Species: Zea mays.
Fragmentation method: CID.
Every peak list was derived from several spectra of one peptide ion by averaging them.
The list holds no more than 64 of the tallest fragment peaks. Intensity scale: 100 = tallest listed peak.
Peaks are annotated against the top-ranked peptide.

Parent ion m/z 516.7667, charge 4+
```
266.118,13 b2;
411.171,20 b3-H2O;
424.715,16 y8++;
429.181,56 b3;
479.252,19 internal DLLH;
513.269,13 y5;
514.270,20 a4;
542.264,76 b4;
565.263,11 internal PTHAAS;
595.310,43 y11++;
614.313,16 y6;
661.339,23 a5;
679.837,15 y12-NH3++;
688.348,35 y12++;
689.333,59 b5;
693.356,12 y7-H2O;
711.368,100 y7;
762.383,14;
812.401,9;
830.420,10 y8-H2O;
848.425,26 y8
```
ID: HQYLFWDLLHPTHAASK
ID confidence: very high
Modifications: none
Calculated mass: 2063.0377 Da
Bond coverage: 9 of 16